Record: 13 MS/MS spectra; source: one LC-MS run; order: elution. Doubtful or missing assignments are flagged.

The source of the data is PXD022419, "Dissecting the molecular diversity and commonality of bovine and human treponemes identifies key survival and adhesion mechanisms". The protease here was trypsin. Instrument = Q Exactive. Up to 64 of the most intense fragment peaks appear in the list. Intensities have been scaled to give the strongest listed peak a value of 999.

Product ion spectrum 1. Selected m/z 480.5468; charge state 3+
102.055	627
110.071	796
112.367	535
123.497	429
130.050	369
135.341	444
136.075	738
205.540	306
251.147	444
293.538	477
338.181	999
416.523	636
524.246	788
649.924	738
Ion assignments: {"338.181": "y2", "524.246": "y4", "251.147": "b2", "102.055": "E immonium", "110.071": "H immonium", "136.075": "Y immonium"}
ID: IHC[Carbamidomethyl]STETSGEYR (0.90)
Modifications: carbamidomethylation on C3
Cleavages seen: 3 of 11
Neutral mass: 1438.619 Da
Residues whose order the peaks leave open: I1-H2, C3-S8, G9-E10, Y11-R12

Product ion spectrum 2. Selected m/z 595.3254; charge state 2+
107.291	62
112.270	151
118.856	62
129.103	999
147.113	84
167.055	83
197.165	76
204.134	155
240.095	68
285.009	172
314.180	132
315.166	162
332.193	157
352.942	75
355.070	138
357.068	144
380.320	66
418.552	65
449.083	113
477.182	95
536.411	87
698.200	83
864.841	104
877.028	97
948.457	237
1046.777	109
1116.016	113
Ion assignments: {"147.113": "y1", "204.134": "y2", "332.193": "y3", "948.457": "y9", "129.103": "y1-H2O", "314.180": "y3-H2O", "315.166": "y3-NH3"}
ID: KLAEESSIQGK (0.65); else KLAEESSLQGK (0.25)
These differ only by I and L, which have the same mass.
Neutral mass: 1188.636 Da

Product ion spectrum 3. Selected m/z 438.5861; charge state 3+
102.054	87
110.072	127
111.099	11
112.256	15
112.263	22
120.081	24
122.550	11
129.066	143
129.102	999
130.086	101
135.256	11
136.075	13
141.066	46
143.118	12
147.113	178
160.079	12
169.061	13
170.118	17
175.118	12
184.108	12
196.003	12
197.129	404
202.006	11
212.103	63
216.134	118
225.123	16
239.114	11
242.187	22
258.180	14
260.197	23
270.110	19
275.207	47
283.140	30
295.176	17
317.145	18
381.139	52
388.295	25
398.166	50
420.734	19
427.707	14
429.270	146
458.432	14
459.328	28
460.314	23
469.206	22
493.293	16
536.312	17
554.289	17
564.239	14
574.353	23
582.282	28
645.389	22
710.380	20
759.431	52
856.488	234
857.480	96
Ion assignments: {"147.113": "y1", "275.207": "y2", "388.295": "y3", "459.328": "y4", "574.353": "y5", "645.389": "y6", "759.431": "y7", "856.488": "y8", "536.312": "y10(2+)", "129.102": "y1-H2O", "130.086": "y1-NH3", "258.180": "y2-NH3", "225.123": "b2-H2O", "102.054": "a1", "283.140": "int(PNA)", "398.166": "int(PNAD)", "469.206": "int(PNADA)"}
ID: EISKPNADALKK (0.99)
Modifications: none
Cleavages seen: 9 of 11
Neutral mass: 1312.736 Da
Residues whose order the peaks leave open: E1-I2, S3-K4

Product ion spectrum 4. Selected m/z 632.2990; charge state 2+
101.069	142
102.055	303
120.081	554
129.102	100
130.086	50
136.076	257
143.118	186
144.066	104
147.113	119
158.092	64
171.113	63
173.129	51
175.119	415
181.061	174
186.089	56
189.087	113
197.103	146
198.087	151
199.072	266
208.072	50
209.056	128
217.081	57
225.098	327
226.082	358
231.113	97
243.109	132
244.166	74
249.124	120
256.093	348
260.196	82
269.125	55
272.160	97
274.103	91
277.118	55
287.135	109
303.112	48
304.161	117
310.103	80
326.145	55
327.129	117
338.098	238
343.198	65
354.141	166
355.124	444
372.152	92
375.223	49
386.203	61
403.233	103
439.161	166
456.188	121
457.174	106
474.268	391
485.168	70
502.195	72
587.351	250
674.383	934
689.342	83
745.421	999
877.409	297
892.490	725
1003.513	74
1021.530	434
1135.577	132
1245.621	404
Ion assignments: {"147.113": "y1", "260.196": "y2", "375.223": "y3", "689.342": "y6", "877.409": "y8", "217.081": "b2", "274.103": "b3", "129.102": "y1-H2O", "130.086": "y1-NH3", "199.072": "b2-H2O", "256.093": "b3-H2O", "189.087": "a2", "102.055": "E immonium"}
ID: DTGIGMNAEDLK (0.90)
Modifications: none
Cleavages seen: 7 of 11
Neutral mass: 1262.583 Da
Residues whose order the peaks leave open: D1-T2, G5-M6, N7-E9
Probable co-eluting peptide: QNEFASIAVER [z=2] - y1 175.119, b2 243.109, y2 304.161, b3 372.152, y3 403.233, y4 474.268, y5 587.351, y6 674.383, y7 745.421, y8 892.490, y9 1021.530, y10 1135.577

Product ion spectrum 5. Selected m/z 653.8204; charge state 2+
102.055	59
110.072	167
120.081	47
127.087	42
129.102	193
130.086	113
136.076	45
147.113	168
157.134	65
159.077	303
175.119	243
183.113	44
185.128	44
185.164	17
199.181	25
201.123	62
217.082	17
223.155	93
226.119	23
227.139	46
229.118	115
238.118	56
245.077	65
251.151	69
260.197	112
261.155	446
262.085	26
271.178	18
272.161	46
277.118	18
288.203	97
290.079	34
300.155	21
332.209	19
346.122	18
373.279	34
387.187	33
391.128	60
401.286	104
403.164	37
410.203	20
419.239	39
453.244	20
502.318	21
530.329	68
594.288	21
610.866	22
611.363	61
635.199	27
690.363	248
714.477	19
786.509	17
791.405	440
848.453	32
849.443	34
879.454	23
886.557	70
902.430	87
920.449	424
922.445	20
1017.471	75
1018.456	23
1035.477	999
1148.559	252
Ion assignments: {"175.119": "y1", "288.203": "y2", "401.286": "y3", "530.329": "y4", "690.363": "y5", "791.405": "y6", "920.449": "y7", "1035.477": "y8", "1148.559": "y9", "159.077": "b2", "272.161": "b3", "387.187": "b4", "271.178": "y2-NH3", "902.430": "y7-H2O", "1017.471": "y8-H2O", "1018.456": "y8-NH3", "157.134": "int(AL-CO)", "185.128": "int(AL)", "201.123": "int(LD-CO)", "217.082": "int(DE-CO)", "229.118": "int(LD)", "245.077": "int(DE)", "262.085": "int(TC[Carbamidomethyl])", "290.079": "int(C[Carbamidomethyl]E)", "300.155": "int(ALD)", "346.122": "int(DET)", "391.128": "int(ETC[Carbamidomethyl])", "403.164": "int(C[Carbamidomethyl]EI)", "102.055": "E immonium"}
ID: SALDETC[Carbamidomethyl]EIIR (0.99)
Modifications: carbamidomethylation on C7
Cleavages seen: 9 of 10
Neutral mass: 1305.626 Da
Residues whose order the peaks leave open: S1-A2

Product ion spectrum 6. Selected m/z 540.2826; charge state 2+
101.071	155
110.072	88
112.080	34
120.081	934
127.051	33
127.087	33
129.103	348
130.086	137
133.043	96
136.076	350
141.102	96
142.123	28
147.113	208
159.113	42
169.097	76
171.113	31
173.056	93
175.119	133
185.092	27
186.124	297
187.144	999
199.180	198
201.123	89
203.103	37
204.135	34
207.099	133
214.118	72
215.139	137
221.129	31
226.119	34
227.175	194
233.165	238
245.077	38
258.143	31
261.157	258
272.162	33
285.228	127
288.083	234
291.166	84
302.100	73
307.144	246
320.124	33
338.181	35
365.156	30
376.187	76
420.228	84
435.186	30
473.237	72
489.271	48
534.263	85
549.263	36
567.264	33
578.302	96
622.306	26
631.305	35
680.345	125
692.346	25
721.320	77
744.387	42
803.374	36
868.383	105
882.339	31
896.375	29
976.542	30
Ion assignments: {"147.113": "y1", "204.135": "y2", "376.187": "y4", "489.271": "y5", "261.157": "b2", "129.103": "y1-H2O", "130.086": "y1-NH3", "186.124": "y2-H2O", "233.165": "a2", "101.071": "Q immonium", "120.081": "F immonium"}
ID: FIQAMLDGGK (0.98)
Modifications: none
Cleavages seen: 5 of 9
Neutral mass: 1078.551 Da
Residues whose order the peaks leave open: F1-I2, Q3-M5, D7-G8

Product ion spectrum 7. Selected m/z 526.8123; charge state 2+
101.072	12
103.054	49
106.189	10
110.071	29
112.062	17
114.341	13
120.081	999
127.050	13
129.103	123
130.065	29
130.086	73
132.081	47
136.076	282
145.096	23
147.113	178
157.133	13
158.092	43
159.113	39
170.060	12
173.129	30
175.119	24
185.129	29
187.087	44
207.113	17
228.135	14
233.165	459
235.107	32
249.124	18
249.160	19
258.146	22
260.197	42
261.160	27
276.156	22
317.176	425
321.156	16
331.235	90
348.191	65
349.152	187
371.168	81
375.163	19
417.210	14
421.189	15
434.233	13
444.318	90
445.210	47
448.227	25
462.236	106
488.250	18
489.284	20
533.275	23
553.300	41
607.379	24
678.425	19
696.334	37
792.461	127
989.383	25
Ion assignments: {"147.113": "y1", "260.197": "y2", "331.235": "y3", "444.318": "y4", "607.379": "y5", "678.425": "y6", "792.461": "y7", "261.160": "b2", "129.103": "y1-H2O", "130.086": "y1-NH3", "233.165": "a2", "157.133": "int(LA-CO)", "185.129": "int(LA)", "207.113": "int(AY-CO)", "228.135": "int(IN)", "235.107": "int(AY)", "348.191": "int(AYL)", "349.152": "int(NAY)", "462.236": "int(INAY)", "120.081": "F immonium", "136.076": "Y immonium"}
ID: FINAYLALK (0.99)
Modifications: none
Cleavages seen: 7 of 8
Neutral mass: 1051.610 Da
Residues whose order the peaks leave open: F1-I2

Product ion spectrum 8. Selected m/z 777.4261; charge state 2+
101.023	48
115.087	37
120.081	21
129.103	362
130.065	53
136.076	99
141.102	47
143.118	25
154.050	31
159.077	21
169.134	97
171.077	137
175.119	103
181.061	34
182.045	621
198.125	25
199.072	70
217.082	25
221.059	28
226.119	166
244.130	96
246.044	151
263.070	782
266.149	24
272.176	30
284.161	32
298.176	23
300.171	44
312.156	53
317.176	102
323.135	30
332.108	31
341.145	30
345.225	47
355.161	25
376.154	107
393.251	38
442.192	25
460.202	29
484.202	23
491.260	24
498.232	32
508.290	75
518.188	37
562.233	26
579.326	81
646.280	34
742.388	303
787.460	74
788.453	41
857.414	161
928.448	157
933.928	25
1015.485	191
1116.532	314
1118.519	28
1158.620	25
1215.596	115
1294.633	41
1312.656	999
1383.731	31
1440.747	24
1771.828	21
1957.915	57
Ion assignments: {"787.460": "y7", "1158.620": "y10", "1383.731": "y12", "1294.633": "b12", "129.103": "y1-H2O", "143.118": "a2"}
ID: GIPQEELPLTESLK (0.90)
Modifications: none
Cleavages seen: 4 of 13
Neutral mass: 1552.838 Da
Residues whose order the peaks leave open: G1-I2, P3-Q4, E5-L7, P8-S12, L13-K14
Probable co-eluting peptide: DM[Oxidation]IWTDDKPVTSADYAYGIR [z=3] - y1 175.119, b2 263.070, y3 345.225, b3 376.154, y4 508.290, b4 562.233, y5 579.326, y6 742.388, y7 857.414, y8 928.448, y9 1015.485, y10 1116.532, y11 1215.596, y12 1312.656, y13 1440.747

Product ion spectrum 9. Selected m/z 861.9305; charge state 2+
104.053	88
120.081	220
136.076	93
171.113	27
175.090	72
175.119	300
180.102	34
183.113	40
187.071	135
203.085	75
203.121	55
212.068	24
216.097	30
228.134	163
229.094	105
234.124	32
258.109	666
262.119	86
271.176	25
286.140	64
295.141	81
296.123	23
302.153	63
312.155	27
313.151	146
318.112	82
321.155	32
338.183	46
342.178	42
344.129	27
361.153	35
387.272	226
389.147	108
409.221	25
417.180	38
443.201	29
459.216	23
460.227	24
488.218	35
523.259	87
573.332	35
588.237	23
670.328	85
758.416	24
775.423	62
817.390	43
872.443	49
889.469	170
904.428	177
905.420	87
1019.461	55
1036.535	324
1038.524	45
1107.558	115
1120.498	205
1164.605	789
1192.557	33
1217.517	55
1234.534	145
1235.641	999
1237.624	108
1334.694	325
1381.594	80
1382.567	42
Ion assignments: {"175.119": "y1", "387.272": "y3", "573.332": "y5", "775.423": "y7", "889.469": "y8", "1036.535": "y9", "1107.558": "y10", "1164.605": "y11", "1235.641": "y12", "1334.694": "y13", "187.071": "b2", "258.109": "b3", "389.147": "b4", "488.218": "b5", "271.176": "y2-NH3", "758.416": "y7-NH3", "872.443": "y8-NH3", "817.390": "y16-H2O(2+)", "361.153": "a4", "171.113": "int(VA)", "175.090": "int(AM-CO)", "203.085": "int(AM)", "216.097": "int(NT)", "228.134": "int(VAG)", "234.124": "int(FN-CO)", "262.119": "int(FN)", "286.140": "int(ADV)", "302.153": "int(AMV)", "318.112": "int(DAM)", "417.180": "int(DAMV)", "104.053": "M immonium", "120.081": "F immonium"}
ID: ADAMVAGAFNTTADVLR (0.99)
Modifications: none
Cleavages seen: 12 of 16
Neutral mass: 1721.846 Da
Residues whose order the peaks leave open: A1-D2, A13-D14, V15-L16

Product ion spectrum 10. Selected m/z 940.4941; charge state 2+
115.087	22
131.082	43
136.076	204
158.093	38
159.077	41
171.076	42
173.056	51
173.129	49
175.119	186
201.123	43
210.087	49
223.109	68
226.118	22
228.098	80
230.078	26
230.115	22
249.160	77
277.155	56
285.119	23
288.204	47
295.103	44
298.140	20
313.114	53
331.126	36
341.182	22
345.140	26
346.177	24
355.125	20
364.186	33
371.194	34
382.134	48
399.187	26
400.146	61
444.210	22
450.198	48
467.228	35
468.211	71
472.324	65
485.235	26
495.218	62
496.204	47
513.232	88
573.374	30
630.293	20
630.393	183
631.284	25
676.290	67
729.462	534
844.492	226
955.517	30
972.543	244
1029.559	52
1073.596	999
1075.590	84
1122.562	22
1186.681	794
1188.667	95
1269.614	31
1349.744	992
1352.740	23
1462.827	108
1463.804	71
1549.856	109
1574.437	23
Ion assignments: {"175.119": "y1", "288.204": "y2", "472.324": "y4", "573.374": "y5", "630.393": "y6", "729.462": "y7", "844.492": "y8", "972.543": "y9", "1073.596": "y10", "1186.681": "y11", "1349.744": "y12", "1462.827": "y13", "1549.856": "y14", "173.056": "b2", "230.078": "b3", "331.126": "b4", "158.093": "y1-NH3", "955.517": "y9-NH3", "313.114": "b4-H2O", "400.146": "b5-H2O", "513.232": "b6-H2O", "676.290": "b7-H2O", "131.082": "int(GT-CO)", "159.077": "int(GT)", "173.129": "int(SL-CO)", "201.123": "int(SL)", "230.115": "int(TQ)", "249.160": "int(LY-CO)", "277.155": "int(LY)", "345.140": "int(TQD)", "346.177": "int(SLY-H2O)", "364.186": "int(SLY)", "444.210": "int(TQDV)", "136.076": "Y immonium"}
ID: GDGTSLYITQDVGTAILR (0.99)
Modifications: none
Cleavages seen: 15 of 17
Neutral mass: 1878.974 Da
Residues whose order the peaks leave open: G1-D2, A15-I16

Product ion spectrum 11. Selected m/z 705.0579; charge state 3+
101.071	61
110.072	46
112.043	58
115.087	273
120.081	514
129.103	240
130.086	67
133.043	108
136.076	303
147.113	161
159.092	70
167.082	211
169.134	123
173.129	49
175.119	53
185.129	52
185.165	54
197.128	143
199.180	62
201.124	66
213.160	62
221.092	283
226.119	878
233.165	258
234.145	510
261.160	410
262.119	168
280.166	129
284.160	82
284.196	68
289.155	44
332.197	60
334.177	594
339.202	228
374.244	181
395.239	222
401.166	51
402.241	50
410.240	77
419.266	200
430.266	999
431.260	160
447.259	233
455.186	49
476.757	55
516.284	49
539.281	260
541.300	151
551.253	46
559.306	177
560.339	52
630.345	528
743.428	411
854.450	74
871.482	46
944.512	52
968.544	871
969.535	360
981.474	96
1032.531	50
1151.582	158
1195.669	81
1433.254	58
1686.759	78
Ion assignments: {"147.113": "y1", "234.145": "y2", "430.266": "y4", "559.306": "y5", "630.345": "y6", "743.428": "y7", "871.482": "y8", "968.544": "y9", "221.092": "b2", "334.177": "b3", "447.259": "b4", "560.339": "b5", "1032.531": "b10", "129.103": "y1-H2O", "130.086": "y1-NH3", "541.300": "y5-H2O", "854.450": "y8-NH3", "419.266": "a4", "169.134": "int(PV-CO)", "173.129": "int(IS-CO)", "185.129": "int(IA)", "197.128": "int(PV)", "201.124": "int(IS)", "226.119": "int(PQ)", "284.160": "int(PVS)", "284.196": "int(GLI)", "339.202": "int(LPQ)", "410.240": "int(PQIA)", "539.281": "int(PQIAE)", "101.071": "Q immonium", "136.076": "Y immonium"}
ID: YGLIISSNPSLPQIAEPVSK (0.99)
Modifications: none
Cleavages seen: 13 of 19
Neutral mass: 2112.152 Da
Residues whose order the peaks leave open: Y1-G2, S6-S10, P17-V18

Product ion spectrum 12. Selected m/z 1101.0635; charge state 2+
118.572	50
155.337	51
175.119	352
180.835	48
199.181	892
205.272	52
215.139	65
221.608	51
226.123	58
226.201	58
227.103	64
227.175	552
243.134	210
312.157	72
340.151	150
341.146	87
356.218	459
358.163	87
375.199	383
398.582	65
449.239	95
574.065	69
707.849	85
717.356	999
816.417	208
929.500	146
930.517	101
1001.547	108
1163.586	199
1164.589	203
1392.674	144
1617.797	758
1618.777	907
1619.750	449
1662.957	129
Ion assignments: {"175.119": "y1", "375.199": "y3", "717.356": "y7", "816.417": "y8", "929.500": "y9", "1163.586": "y11", "1617.797": "y15", "227.175": "b2", "356.218": "b3", "199.181": "a2", "215.139": "int(IE-CO)", "227.103": "int(PE)", "243.134": "int(IE)", "340.151": "int(ELD-H2O)", "341.146": "int(PEN)", "358.163": "int(ELD)", "1164.589": "y11 13C"}
ID: IIELDPENNYALVGLGDAER (0.90)
Modifications: none
Cleavages seen: 9 of 19
Neutral mass: 2200.112 Da
Residues whose order the peaks leave open: L4-D5, P6-N9, Y10-A11, G14-D17, A18-E19

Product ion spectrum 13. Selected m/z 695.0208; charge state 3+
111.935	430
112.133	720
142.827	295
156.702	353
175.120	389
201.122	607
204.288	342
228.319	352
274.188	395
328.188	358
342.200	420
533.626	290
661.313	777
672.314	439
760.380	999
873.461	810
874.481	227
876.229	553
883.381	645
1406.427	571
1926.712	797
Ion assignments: {"175.120": "y1", "274.188": "y2", "661.313": "y5", "760.380": "y6", "873.461": "y7", "342.200": "b3", "201.122": "a2", "328.188": "int(DLV)"}
ID: IDLVDDPDLVDLVEEEVR (0.90)
Modifications: none
Cleavages seen: 6 of 17
Neutral mass: 2082.041 Da
Residues whose order the peaks leave open: I1-L3, V4-D11